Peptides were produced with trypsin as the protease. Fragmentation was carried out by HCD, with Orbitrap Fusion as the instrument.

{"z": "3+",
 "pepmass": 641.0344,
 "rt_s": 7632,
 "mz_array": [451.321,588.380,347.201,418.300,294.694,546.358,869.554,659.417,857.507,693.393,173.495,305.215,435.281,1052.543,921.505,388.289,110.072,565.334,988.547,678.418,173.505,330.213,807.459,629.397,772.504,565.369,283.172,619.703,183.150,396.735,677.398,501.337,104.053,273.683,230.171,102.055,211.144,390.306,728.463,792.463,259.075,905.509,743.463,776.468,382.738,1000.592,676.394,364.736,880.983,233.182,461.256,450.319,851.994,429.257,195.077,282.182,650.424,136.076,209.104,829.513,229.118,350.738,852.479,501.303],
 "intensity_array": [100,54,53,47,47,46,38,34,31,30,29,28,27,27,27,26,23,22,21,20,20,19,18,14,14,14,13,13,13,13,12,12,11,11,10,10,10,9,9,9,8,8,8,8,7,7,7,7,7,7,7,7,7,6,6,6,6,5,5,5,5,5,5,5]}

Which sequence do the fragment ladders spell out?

Precursor: m/z 641.0344; charge: 3+; neutral mass: 1920.081 Da.

The y-ion series, read from the C-terminus, with a start of 19.018 (water plus a proton):
y1 451.321: +432.303 = K(+304.21)
y2 588.380: +137.059 = H
y3 659.417: +71.037 = A
y4 772.504: +113.087 = L/I
y5 869.554: +97.050 = P
y6 1000.592: +131.038 = M
MH+ minus the last y ion: 920.50 = an unassigned stretch

b series, N-terminal end first, starting from the mass of a proton (1.007):
b1 418.300: +417.293 = L/I with the terminal +304.21
b2 546.358: +128.058 = Q
b3 693.393: +147.035 = M(+15.99)
b4 792.463: +99.070 = V
b5 921.505: +129.042 = E
b6 1052.543: +131.038 = M

The matched peptide reads [TMTpro]-LQM[Oxidation]VEMPLAHK[TMTpro] and has a calculated mass of 1920.082 Da. The steps do not tell L from I, so the letters chosen there are not shown by the ladders.

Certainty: 99%
Ions assigned:
y1	451.32
y2	588.38
b1	418.30
y2^2+	294.69
b2	546.36
y5	869.55
y3	659.42
b5-CH4SO	857.51
b3	693.39
intact tag	305.22
y5^2+	435.28
b6	1052.54
b5	921.51
H immonium	110.07
b6-CH4SO	988.55
y3^2+	330.21
b3-CH4SO	629.40
y4	772.50
precursor-CH4SO^3+	619.70
internal PL-CO	183.15
M immonium	104.05
E immonium	102.06
internal PL	211.14
a1	390.31
b4-CH4SO	728.46
b4	792.46
y6	1000.59
internal PLA	282.18
internal AH	209.10
internal VE	229.12